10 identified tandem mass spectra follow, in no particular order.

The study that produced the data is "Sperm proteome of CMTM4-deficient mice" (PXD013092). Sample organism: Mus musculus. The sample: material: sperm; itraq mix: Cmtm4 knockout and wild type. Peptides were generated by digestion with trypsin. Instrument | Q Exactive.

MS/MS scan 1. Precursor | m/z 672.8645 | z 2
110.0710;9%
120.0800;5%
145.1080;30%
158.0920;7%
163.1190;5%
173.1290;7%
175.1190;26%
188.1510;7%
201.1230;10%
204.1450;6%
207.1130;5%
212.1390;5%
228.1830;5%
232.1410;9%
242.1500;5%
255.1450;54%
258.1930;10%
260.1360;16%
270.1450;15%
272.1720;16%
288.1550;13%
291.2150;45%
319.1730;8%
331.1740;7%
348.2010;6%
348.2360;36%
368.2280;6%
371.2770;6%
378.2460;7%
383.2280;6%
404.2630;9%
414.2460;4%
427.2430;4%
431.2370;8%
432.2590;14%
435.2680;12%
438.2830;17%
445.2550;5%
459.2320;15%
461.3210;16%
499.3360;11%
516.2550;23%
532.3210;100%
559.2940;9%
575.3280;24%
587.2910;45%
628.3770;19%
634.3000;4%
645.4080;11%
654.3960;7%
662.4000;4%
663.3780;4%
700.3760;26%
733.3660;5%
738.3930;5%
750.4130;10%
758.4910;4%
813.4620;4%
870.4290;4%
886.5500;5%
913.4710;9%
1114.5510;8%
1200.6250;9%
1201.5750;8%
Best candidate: [iTRAQ4plex]-SSLYSSDIGK[iTRAQ4plex] (0.99)
Formula: C53[13C]6H97N13[15N]2O20
Calculated mass: 1343.7176 Da
Backbone bonds with an ion: 8 of 9
Fragment annotation: 145.1080 (whole tag) | 204.1450 (a1) | 232.1410 (b1) | 291.2150 (y1) | 319.1730 (b2) | 348.2360 (y2) | 404.2630 (a3) | 414.2460 (b3-H2O) | 432.2590 (b3) | 461.3210 (y3) | 663.3780 (y5) | 750.4130 (y6) | 913.4710 (y7)

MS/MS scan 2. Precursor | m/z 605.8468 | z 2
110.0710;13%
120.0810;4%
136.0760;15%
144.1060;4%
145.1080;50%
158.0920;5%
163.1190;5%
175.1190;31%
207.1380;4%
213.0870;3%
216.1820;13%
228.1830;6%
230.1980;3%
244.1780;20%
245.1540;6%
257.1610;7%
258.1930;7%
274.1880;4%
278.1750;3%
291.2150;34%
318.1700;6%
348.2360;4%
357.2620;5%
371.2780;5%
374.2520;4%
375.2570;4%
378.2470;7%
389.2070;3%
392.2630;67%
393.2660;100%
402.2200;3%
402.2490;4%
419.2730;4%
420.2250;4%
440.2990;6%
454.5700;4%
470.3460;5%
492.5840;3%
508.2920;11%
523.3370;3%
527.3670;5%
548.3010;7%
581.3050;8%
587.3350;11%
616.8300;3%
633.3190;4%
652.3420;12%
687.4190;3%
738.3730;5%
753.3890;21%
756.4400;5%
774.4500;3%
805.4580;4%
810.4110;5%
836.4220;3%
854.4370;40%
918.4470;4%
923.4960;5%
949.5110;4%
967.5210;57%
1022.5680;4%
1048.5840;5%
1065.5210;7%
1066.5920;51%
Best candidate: [iTRAQ4plex]-VLTTAGSYVR (0.99)
Formula: C51[13C]3H91N14[15N]O16
Calculated mass: 1209.6839 Da
Backbone bonds with an ion: 9 of 9
Fragment annotation: 136.0760 (imm. Y) | 145.1080 (whole tag) | 158.0920 (y1-NH3) | 175.1190 (y1) | 216.1820 (a1) | 244.1780 (b1) | 257.1610 (y2-NH3) | 274.1880 (y2) | 357.2620 (b2) | 420.2250 (y3-NH3) | 440.2990 (b3-H2O) | 581.3050 (y5) | 652.3420 (y6) | 687.4190 (b6) | 753.3890 (y7) | 756.4400 (b7-H2O) | 774.4500 (b7) | 836.4220 (y8-H2O) | 854.4370 (y8) | 949.5110 (y9-H2O) | 967.5210 (y9)

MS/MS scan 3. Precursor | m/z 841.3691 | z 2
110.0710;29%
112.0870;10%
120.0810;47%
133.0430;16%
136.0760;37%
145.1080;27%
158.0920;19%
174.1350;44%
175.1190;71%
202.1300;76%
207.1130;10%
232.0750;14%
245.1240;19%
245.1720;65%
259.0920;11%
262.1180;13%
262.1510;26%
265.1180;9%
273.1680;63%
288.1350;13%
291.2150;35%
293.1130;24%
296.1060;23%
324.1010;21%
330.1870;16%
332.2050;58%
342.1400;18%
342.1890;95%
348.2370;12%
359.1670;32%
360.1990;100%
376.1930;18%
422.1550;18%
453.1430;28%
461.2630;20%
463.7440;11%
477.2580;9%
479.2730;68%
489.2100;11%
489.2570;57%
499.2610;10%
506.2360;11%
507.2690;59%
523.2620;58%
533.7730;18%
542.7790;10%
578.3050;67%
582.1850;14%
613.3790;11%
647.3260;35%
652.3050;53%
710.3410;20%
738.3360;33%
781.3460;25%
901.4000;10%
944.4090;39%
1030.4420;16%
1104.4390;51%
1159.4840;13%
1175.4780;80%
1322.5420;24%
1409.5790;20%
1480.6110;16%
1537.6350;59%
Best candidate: [iTRAQ4plex]-GASFAC[Carbamidomethyl]YEEFNSR (0.99)
Formula: C70[13C]3H104N19[15N]O24S
Calculated mass: 1680.7324 Da
Backbone bonds with an ion: 12 of 12
Fragment annotation: 112.0870 (imm. R-NH3) | 120.0810 (imm. F) | 133.0430 (imm. C(cam)) | 136.0760 (imm. Y) | 145.1080 (whole tag) | 158.0920 (y1-NH3) | 174.1350 (a1) | 175.1190 (y1) | 202.1300 (b1) | 232.0750 (int(AC[Carbamidomethyl])) | 245.1240 (y2-NH3) | 245.1720 (a2) | 259.0920 (int(EE)) | 262.1180 (int(FN)) | 262.1510 (y2) | 265.1180 (int(YE-CO)) | 273.1680 (b2) | 293.1130 (int(YE)) | 296.1060 (int(C[Carbamidomethyl]Y-CO)) | 324.1010 (int(C[Carbamidomethyl]Y)) | 332.2050 (a3) | 342.1890 (b3-H2O) | 359.1670 (y3-NH3) | 360.1990 (b3) | 376.1930 (y3) | 422.1550 (int(YEE)) | 453.1430 (int(C[Carbamidomethyl]YE)) | 479.2730 (a4) | 489.2570 (b4-H2O) | 506.2360 (y4-NH3) | 507.2690 (b4) | 523.2620 (y4) | 578.3050 (b5) | 582.1850 (int(C[Carbamidomethyl]YEE)) | 652.3050 (y5) | 710.3410 (a6) | 738.3360 (b6) | 781.3460 (y6) | 901.4000 (b7) | 944.4090 (y7) | 1030.4420 (b8) | 1104.4390 (y8) | 1159.4840 (b9) | 1175.4780 (y9) | 1322.5420 (y10) | 1409.5790 (y11) | 1480.6110 (y12)

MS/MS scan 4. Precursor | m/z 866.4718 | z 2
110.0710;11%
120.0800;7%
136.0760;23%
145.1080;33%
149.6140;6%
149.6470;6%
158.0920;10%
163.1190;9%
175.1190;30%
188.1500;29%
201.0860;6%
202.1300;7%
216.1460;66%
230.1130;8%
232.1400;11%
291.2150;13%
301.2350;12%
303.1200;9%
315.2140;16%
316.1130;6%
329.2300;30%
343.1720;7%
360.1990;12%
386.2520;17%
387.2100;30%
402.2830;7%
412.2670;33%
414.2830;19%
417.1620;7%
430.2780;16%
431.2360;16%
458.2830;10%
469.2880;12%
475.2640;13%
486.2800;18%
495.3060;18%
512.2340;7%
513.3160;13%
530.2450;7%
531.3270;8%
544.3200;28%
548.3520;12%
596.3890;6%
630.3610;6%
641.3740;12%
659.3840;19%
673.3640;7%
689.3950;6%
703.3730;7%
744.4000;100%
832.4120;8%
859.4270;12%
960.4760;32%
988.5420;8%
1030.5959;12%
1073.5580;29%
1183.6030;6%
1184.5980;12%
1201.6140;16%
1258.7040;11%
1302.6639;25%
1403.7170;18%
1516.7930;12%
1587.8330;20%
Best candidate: [iTRAQ4plex]-ALTTQLTDAELAQGR (0.99)
Formula: C70[13C]3H126N21[15N]O26
Calculated mass: 1730.9285 Da
Backbone bonds with an ion: 14 of 14
Fragment annotation: 145.1080 (whole tag) | 158.0920 (y1-NH3) | 175.1190 (y1) | 188.1500 (a1) | 201.0860 (int(AE)) | 216.1460 (b1) | 230.1130 (int(TQ)) | 232.1400 (y2) | 301.2350 (a2) | 316.1130 (int(DAE)) | 329.2300 (b2) | 343.1720 (y3-NH3) | 360.1990 (y3) | 402.2830 (a3) | 412.2670 (b3-H2O) | 417.1620 (int(TDAE)) | 430.2780 (b3) | 431.2360 (y4) | 513.3160 (b4-H2O) | 531.3270 (b4) | 544.3200 (y5) | 641.3740 (b5-H2O) | 659.3840 (b5) | 673.3640 (y6) | 744.4000 (y7) | 859.4270 (y8) | 960.4760 (y9) | 988.5420 (b8) | 1073.5580 (y10) | 1183.6030 (y11-H2O) | 1184.5980 (y11-NH3) | 1201.6140 (y11) | 1302.6639 (y12) | 1403.7170 (y13) | 1516.7930 (y14)

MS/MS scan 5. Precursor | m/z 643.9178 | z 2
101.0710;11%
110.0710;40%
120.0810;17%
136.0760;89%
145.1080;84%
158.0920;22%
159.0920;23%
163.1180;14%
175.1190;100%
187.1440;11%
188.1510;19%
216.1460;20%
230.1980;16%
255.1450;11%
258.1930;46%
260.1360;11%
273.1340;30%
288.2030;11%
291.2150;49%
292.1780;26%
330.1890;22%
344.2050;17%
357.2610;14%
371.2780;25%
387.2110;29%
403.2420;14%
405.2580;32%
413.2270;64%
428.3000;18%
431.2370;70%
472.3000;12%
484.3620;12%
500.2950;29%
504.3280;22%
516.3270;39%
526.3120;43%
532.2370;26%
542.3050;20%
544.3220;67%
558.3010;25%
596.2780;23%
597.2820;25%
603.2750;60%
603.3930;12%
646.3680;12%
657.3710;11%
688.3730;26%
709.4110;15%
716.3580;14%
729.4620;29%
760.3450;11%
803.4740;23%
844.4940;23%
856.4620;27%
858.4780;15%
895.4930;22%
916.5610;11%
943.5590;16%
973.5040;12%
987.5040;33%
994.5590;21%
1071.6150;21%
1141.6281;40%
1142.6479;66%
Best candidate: [iTRAQ4plex]-IIIAEVVNK[iTRAQ4plex] (0.90)
Formula: C54[13C]6H107N13[15N]2O15
Calculated mass: 1285.8213 Da
Backbone bonds with an ion: 7 of 8
Fragment annotation: 145.1080 (whole tag) | 230.1980 (a1) | 258.1930 (b1) | 291.2150 (y1) | 371.2780 (b2) | 405.2580 (y2) | 484.3620 (b3) | 504.3280 (y3) | 603.3930 (y4) | 803.4740 (y6) | 916.5610 (y7)

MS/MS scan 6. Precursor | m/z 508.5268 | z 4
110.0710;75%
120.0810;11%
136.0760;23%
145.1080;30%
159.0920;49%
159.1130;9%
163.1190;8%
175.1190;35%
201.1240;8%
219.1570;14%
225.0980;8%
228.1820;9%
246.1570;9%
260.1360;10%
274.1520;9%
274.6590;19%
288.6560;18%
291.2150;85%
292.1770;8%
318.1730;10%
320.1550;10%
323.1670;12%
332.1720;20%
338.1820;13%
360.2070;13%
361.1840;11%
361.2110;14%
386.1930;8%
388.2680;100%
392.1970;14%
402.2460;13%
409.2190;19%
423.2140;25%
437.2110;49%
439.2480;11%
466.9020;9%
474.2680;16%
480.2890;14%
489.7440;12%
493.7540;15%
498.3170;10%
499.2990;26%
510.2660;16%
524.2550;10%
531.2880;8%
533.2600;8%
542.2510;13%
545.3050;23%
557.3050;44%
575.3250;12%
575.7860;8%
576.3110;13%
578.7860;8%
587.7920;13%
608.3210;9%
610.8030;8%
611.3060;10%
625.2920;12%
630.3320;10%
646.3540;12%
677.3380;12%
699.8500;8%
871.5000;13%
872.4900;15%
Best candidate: [iTRAQ4plex]-FFHSVTDSHLTVQPK[iTRAQ4plex] (0.99)
Formula: C88[13C]6H143N23[15N]2O25
Calculated mass: 2030.0829 Da
Backbone bonds with an ion: 8 of 14
Fragment annotation: 110.0710 (imm. H) | 120.0810 (imm. F) | 145.1080 (whole tag) | 288.6560 (b3²⁺) | 291.2150 (y1) | 292.1770 (b1) | 323.1670 (b4-H2O²⁺) | 332.1720 (b4²⁺) | 338.1820 (int(SHL)) | 388.2680 (y2) | 439.2480 (b2) | 489.7440 (b7²⁺) | 498.3170 (y3-H2O) | 499.2990 (y3-NH3) | 524.2550 (b8-H2O²⁺) | 533.2600 (b8²⁺) | 576.3110 (b3) | 699.8500 (b11-H2O²⁺)

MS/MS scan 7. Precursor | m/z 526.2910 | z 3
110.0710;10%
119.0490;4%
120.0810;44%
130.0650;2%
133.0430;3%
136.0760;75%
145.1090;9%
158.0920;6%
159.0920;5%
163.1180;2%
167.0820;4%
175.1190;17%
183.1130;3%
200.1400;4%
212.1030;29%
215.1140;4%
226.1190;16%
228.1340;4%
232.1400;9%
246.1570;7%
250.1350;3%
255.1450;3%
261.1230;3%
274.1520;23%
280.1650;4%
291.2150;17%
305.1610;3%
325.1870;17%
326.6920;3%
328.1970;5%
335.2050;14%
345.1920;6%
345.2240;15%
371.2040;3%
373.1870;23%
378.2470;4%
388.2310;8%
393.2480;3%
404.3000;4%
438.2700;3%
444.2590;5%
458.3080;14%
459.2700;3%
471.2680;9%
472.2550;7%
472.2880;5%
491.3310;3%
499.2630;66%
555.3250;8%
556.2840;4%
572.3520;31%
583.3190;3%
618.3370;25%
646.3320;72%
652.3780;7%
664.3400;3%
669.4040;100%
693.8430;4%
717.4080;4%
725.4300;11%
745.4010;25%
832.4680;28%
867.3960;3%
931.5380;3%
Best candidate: [iTRAQ4plex]-EPQFVYPNILGR (0.99)
Formula: C71[13C]3H113N18[15N]O19
Calculated mass: 1575.8531 Da
Backbone bonds with an ion: 11 of 11
Fragment annotation: 120.0810 (imm. F) | 136.0760 (imm. Y) | 145.1090 (whole tag) | 158.0920 (y1-NH3) | 175.1190 (y1) | 200.1400 (int(NI-CO)) | 212.1030 (int(PN)) | 215.1140 (y2-NH3) | 226.1190 (int(PQ)) | 228.1340 (int(NI)) | 232.1400 (y2) | 246.1570 (a1) | 261.1230 (int(YP)) | 274.1520 (b1) | 325.1870 (int(PNI)) | 326.6920 (y6-NH3²⁺) | 328.1970 (y3-NH3) | 335.2050 (y6²⁺) | 345.2240 (y3) | 371.2040 (b2) | 373.1870 (int(PQF)) | 438.2700 (int(PNIL)) | 458.3080 (y4) | 471.2680 (a3) | 472.2550 (int(PQFV)) | 499.2630 (b3) | 555.3250 (y5-NH3) | 572.3520 (y5) | 618.3370 (a4) | 646.3320 (b4) | 652.3780 (y6-NH3) | 669.4040 (y6) | 717.4080 (a5) | 745.4010 (b5) | 832.4680 (y7) | 931.5380 (y8)

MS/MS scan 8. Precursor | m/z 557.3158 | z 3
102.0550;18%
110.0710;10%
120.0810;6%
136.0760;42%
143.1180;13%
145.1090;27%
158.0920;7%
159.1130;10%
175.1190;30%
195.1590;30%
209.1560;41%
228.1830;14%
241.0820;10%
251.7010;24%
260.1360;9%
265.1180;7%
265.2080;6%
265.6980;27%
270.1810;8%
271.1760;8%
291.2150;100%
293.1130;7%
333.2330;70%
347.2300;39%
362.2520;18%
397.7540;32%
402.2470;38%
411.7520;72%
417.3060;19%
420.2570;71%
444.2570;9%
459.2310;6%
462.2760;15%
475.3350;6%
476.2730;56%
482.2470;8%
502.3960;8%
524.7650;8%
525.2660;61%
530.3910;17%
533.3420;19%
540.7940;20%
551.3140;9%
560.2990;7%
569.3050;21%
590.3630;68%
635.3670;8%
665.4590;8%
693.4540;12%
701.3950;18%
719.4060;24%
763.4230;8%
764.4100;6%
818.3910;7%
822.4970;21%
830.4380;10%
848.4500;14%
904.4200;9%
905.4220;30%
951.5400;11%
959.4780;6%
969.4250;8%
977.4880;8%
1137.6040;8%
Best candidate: [iTRAQ4plex]-K[iTRAQ4plex]IYEEEGLEK[iTRAQ4plex] (0.99)
Formula: C67[13C]9H124N15[15N]3O23
Calculated mass: 1668.9300 Da
Backbone bonds with an ion: 9 of 9
Fragment annotation: 102.0550 (imm. E) | 136.0760 (imm. Y) | 145.1090 (whole tag) | 209.1560 (b1²⁺) | 265.1180 (int(YE-CO)) | 265.6980 (b2²⁺) | 291.2150 (y1) | 293.1130 (int(YE)) | 347.2300 (b3²⁺) | 402.2470 (y2-H2O) | 411.7520 (b4²⁺) | 417.3060 (b1) | 420.2570 (y2) | 476.2730 (b5²⁺) | 502.3960 (a2) | 530.3910 (b2) | 533.3420 (y3) | 540.7940 (b6²⁺) | 551.3140 (precursor-H2O³⁺) | 560.2990 (b7-H2O²⁺) | 569.3050 (b7²⁺) | 590.3630 (y4) | 665.4590 (a3) | 693.4540 (b3) | 701.3950 (y5-H2O) | 719.4060 (y5) | 822.4970 (b4) | 830.4380 (y6-H2O) | 848.4500 (y6) | 951.5400 (b5) | 959.4780 (y7-H2O) | 977.4880 (y7) | 1137.6040 (b7)

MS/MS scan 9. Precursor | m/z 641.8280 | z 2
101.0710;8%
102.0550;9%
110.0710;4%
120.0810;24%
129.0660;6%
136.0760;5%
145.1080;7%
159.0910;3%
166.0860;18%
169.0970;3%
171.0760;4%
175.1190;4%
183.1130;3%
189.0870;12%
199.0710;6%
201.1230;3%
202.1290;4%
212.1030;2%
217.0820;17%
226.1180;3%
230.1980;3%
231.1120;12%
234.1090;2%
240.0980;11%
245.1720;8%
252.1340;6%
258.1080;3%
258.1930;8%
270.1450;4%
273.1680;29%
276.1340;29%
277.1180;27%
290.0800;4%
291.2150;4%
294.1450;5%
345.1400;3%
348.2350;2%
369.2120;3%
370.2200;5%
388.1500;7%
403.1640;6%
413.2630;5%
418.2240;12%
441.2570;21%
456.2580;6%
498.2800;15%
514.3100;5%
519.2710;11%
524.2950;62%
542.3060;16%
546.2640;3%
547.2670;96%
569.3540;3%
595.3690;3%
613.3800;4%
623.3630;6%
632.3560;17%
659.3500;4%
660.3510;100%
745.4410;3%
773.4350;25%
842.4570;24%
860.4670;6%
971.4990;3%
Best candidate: [iTRAQ4plex]-LC[Carbamidomethyl]ELLSEQF (0.99)
Formula: C54[13C]3H91N12[15N]O18S
Calculated mass: 1281.6397 Da
Backbone bonds with an ion: 8 of 8
Fragment annotation: 101.0710 (imm. Q) | 102.0550 (imm. E) | 120.0810 (imm. F) | 145.1080 (whole tag) | 166.0860 (y1) | 183.1130 (int(LS-H2O)) | 189.0870 (int(SE-CO)) | 199.0710 (int(SE-H2O)) | 201.1230 (int(LS)) | 217.0820 (int(SE)) | 230.1980 (a1) | 240.0980 (int(EQ-H2O)) | 258.1080 (int(EQ)) | 258.1930 (b1) | 276.1340 (y2-H2O) | 277.1180 (y2-NH3) | 290.0800 (int(C[Carbamidomethyl]E)) | 294.1450 (y2) | 345.1400 (int(SEQ)) | 403.1640 (int(C[Carbamidomethyl]EL)) | 418.2240 (b2) | 519.2710 (a3) | 547.2670 (b3) | 632.3560 (a4) | 660.3510 (b4) | 745.4410 (a5) | 773.4350 (b5) | 842.4570 (b6-H2O) | 860.4670 (b6) | 971.4990 (b7-H2O)

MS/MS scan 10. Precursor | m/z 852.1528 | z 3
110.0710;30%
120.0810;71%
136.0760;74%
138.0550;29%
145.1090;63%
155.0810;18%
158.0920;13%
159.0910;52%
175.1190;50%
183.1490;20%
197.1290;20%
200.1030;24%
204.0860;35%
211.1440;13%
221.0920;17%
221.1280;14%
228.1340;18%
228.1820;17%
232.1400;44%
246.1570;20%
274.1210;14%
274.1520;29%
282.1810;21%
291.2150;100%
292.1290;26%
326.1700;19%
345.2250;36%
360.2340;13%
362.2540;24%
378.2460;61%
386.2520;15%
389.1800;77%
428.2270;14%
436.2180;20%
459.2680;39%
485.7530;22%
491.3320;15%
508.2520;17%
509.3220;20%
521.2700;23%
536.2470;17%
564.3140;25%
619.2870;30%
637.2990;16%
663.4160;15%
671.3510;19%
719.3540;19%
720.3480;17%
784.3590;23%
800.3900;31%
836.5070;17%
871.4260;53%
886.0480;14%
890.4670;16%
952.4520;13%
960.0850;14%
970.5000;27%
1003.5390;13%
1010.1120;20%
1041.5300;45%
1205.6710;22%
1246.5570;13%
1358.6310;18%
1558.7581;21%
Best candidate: [iTRAQ4plex]-EDFTFVSLLTRPEVITALSK[iTRAQ4plex] (0.99)
Formula: C112[13C]6H192N26[15N]2O34
Calculated mass: 2553.4298 Da
Backbone bonds with an ion: 10 of 19
Fragment annotation: 120.0810 (imm. F) | 145.1090 (whole tag) | 246.1570 (a1) | 274.1520 (b1) | 291.2150 (y1) | 326.1700 (int(PEV)) | 360.2340 (y2-H2O) | 378.2460 (y2) | 389.1800 (b2) | 491.3320 (y3) | 508.2520 (a3) | 536.2470 (b3) | 619.2870 (b4-H2O) | 637.2990 (b4) | 663.4160 (y5) | 784.3590 (b5) | 836.5070 (y14²⁺) | 886.0480 (y15²⁺) | 952.4520 (b7-H2O) | 1010.1120 (y17²⁺)